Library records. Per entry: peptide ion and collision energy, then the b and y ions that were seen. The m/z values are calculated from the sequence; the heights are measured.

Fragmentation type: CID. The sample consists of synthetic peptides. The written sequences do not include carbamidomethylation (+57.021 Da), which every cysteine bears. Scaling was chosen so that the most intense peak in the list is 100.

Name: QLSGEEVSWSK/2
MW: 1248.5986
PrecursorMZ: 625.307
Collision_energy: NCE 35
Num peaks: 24
234.145 15 y2
242.150 10 b2
303.666 1 y5^2
329.182 2 b3
368.187 1 y6^2
386.203 1 b4
420.224 21 y3
432.709 1 y7^2
461.219 1 y8^2
504.735 29 y9^2
507.256 100 y4
515.246 3 b5
561.277 4 y10^2
606.325 39 y5
644.289 1 b6
735.367 64 y6
743.357 6 b7
830.389 3 b8
864.410 11 y7
921.431 23 y8
1008.463 63 y9
1016.468 2 b9
1103.500 2 b10
1121.547 2 y10

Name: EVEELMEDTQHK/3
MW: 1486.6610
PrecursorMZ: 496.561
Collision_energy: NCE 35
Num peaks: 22
147.113 3 y1
229.118 2 b2
257.143 2 y4^2
284.172 2 y2
314.656 6 y5^2
358.161 1 b3
379.177 25 y6^2
412.230 3 y3
444.698 100 y7^2
487.203 63 b4
501.240 30 y8^2
513.278 1 y4
565.761 72 y9^2
600.288 1 b5
628.305 3 y5
630.282 97 y10^2
671.285 1 b11^2
679.816 3 y11^2
731.328 47 b6
757.348 6 y6
860.371 1 b7
888.388 1 y7

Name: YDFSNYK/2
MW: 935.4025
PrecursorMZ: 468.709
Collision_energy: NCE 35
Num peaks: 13
147.113 1 y1
279.098 40 b2
310.176 2 y2
329.663 2 y5^2
387.177 1 y6^2
424.219 3 y3
426.166 4 b3
511.251 17 y4
513.198 1 b4
627.241 1 b5
658.320 100 y5
773.346 18 y6
790.304 1 b6

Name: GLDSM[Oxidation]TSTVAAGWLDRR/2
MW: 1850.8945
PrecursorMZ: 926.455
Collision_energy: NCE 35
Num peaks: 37
286.140 1 b3
331.220 23 y2
373.172 1 b4
446.247 1 y3
520.207 1 b5
522.291 2 y9^2
559.331 1 y4
572.815 1 y10^2
616.331 6 y11^2
621.255 1 b6
666.855 3 y12^2
708.287 2 b7
740.372 3 y13^2
745.410 3 y5
783.888 100 y14^2
802.432 3 y6
809.335 6 b8
839.399 1 b16^2
841.402 7 y15^2
873.469 9 y7
897.944 1 y16^2
908.403 36 b9
944.506 2 y8
979.440 2 b10
1043.574 2 y9
1050.477 1 b11
1107.499 1 b12
1144.622 1 y10
1231.654 1 y11
1293.578 2 b13
1332.702 1 y12
1406.662 1 b14
1479.737 1 y13
1521.689 11 b15
1566.769 1 y14
1677.790 2 b16
1794.880 1 y16

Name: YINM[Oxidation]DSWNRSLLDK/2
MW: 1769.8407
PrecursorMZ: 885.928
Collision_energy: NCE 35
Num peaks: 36
262.140 6 y2
277.155 4 b2
375.224 17 y3
391.198 16 b3
423.246 2 y7^2
488.308 8 y4
516.285 4 y8^2
538.233 5 b4
559.801 10 y9^2
575.340 16 y5
598.761 9 b9^2
617.315 8 y10^2
642.277 12 b10^2
653.260 21 b5
690.832 12 y11^2
698.819 14 b11^2
731.441 17 y6
740.292 11 b6
747.854 73 y12^2
755.361 13 b12^2
804.396 20 y13^2
812.875 100 b13^2
845.484 74 y7
926.371 2 b7
1031.563 7 y8
1040.414 3 b8
1118.595 54 y9
1196.515 19 b9
1233.622 10 y10
1283.547 7 b10
1380.658 4 y11
1396.631 32 b11
1494.701 5 y12
1509.715 34 b12
1607.785 3 y13
1624.742 26 b13

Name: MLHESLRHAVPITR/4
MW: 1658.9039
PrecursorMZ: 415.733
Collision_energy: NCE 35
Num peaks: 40
175.119 1 y1
195.129 1 y3^2
243.655 85 y4^2
276.167 7 y2
293.190 1 y5^2
299.636 1 b5^2
317.195 1 y8^3
328.708 1 y6^2
335.508 1 b8^3
356.178 1 b6^2
359.187 4 b9^3
382.191 1 b3
389.251 8 y3
392.210 74 b10^3
397.238 2 y7^2
424.561 1 b11^3
426.914 1 y11^3
434.229 1 b7^2
462.255 1 b12^3
472.600 10 y12^3
475.288 1 y8^2
486.303 44 y4
495.938 1 b13^3
502.758 3 b8^2
510.295 5 y13^3
511.233 2 b4
538.277 21 b9^2
585.372 1 y5
587.811 100 b10^2
598.265 1 b5
636.338 1 b11^2
656.409 1 y6
692.880 1 b12^2
711.349 1 b6
743.403 1 b13^2
764.939 1 y13^2
793.468 1 y7
867.451 1 b7
1004.509 1 b8
1075.547 1 b9

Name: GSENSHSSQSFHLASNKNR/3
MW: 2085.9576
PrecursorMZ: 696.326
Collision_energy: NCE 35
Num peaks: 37
209.132 1 y3^2
274.103 2 b3
289.162 4 y2
306.622 3 b6^2
345.188 4 y6^2
350.138 5 b7^2
401.730 10 y7^2
417.257 5 y3
457.684 7 b9^2
470.260 26 y8^2
475.178 5 b5
531.300 15 y4
543.794 19 y9^2
574.734 5 b11^2
587.310 25 y10^2
612.237 26 b6
618.332 39 y5
643.263 100 b12^2
651.339 55 y11^2
689.369 79 y6
699.269 1 b7
735.324 34 b14^2
738.371 88 y13^2
802.453 58 y7
806.901 87 y14^2
835.861 5 b16^2
850.417 63 y15^2
899.909 11 b17^2
907.438 34 y16^2
914.360 11 b9
939.512 29 y8
956.930 9 b18^2
1015.475 1 y18^2
1148.460 16 b11
1173.612 9 y10
1285.519 5 b12
1398.603 1 b13

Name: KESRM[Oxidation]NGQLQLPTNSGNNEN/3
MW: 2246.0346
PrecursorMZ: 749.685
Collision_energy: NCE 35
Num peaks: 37
251.143 1 b4^2
258.145 1 b2
262.103 1 y2
345.177 1 b3
376.146 1 y3
381.682 1 b6^2
410.193 1 b7^2
474.222 7 b8^2
490.189 3 y4
501.278 2 b4
530.764 14 b9^2
547.211 3 y5
594.793 45 b10^2
634.243 7 y6
648.313 2 b5
651.335 100 b11^2
699.862 34 b12^2
762.356 1 b6
807.407 23 b14^2
849.333 2 y8
850.923 12 b15^2
879.434 9 b16^2
936.455 18 b17^2
946.386 44 y9
947.436 18 b8
951.940 1 y17^2
993.477 25 b18^2
995.456 4 y18^2
1057.998 63 b19^2
1059.470 28 y10
1060.520 15 b9
1187.529 3 y11
1188.579 2 b10
1300.613 2 y12
1301.663 1 b11
1398.716 1 b12
1485.693 1 y14

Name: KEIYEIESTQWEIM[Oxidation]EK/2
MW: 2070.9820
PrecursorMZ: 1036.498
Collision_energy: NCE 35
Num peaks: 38
371.229 10 b3
423.191 23 y3
496.750 2 b8^2
534.292 8 b4
536.275 35 y4
547.274 1 b9^2
584.271 2 y9^2
611.304 4 b10^2
648.792 6 y10^2
663.335 34 b5
665.317 30 y5
704.343 3 b11^2
705.334 5 y11^2
776.419 55 b6
825.406 3 b13^2
851.387 51 y13^2
851.397 51 y6
898.924 6 b14^2
905.461 72 b7
963.445 9 b15^2
972.451 77 y15^2
979.455 27 y7
992.494 33 b8
1080.503 36 y8
1093.541 24 b9
1167.535 97 y9
1221.600 34 b10
1296.578 100 y10
1407.679 30 b11
1409.662 59 y11
1536.722 43 b12
1538.704 41 y12
1649.806 50 b13
1701.768 39 y13
1796.841 12 b14
1814.852 17 y14
1925.884 7 b15
1943.894 8 y15

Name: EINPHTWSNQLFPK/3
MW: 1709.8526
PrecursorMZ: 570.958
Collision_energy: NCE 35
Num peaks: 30
243.134 4 b2
244.166 46 y2
252.663 1 y4^2
296.148 1 b5^2
316.692 3 y5^2
357.177 4 b3
373.713 14 y6^2
391.234 45 y3
417.229 20 y7^2
439.711 1 b7^2
454.230 2 b4
483.227 5 b8^2
504.318 50 y4
510.269 3 y8^2
560.793 6 y9^2
591.289 1 b5
604.278 2 b10^2
629.322 11 y10^2
632.377 17 y5
660.820 5 b11^2
677.849 100 y11^2
692.336 1 b6
734.870 54 y12^2
746.420 19 y6
791.412 2 y13^2
833.452 15 y7
878.416 1 b7
965.448 1 b8
1019.531 1 y8
1120.579 1 y9